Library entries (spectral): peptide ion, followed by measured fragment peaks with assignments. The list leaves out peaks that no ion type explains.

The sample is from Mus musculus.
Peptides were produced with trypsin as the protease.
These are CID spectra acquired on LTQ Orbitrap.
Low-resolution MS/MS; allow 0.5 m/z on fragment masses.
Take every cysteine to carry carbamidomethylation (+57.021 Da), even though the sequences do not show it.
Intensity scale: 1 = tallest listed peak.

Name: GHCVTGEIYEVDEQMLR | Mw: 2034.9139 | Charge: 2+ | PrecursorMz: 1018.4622
547.37 | 0.146 <y4> / 555.42 | 0.101 <b5>
676.43 | 0.423 <y5> / 677.42 | 0.096 <y5 isotope>
741.39 | 0.211 <b7> / 742.40 | 0.093 <b7 isotope>
791.52 | 0.479 <y6> / 854.59 | 0.586 <b8>
855.55 | 0.302 <b8 isotope> / 890.67 | 0.436 <y7>
891.64 | 0.115 <y7 isotope> / 921.46 | 0.108 <y15++>
1146.66 | 0.187 <b10> / 1147.67 | 0.106 <b10 isotope>
1182.61 | 1.000 <y9> / 1183.59 | 0.418 <y9 isotope>
1245.60 | 0.241 <b11> / 1295.74 | 0.419 <y10>
1296.77 | 0.265 <y10 isotope> / 1360.65 | 0.289 <b12>
1481.78 | 0.389 <y12> / 1482.89 | 0.338 <y12 isotope>
1489.86 | 0.100 <b13> / 1582.89 | 0.448 <y13>
1583.78 | 0.429 <y13 isotope> / 1681.89 | 0.198 <y14>
1682.95 | 0.258 <y14 isotope> / 1841.96 | 0.285 <y15>
1842.97 | 0.229 <y15 isotope> / 1861.95 | 0.157 <b16>
$$$$
Match confidence: 0.99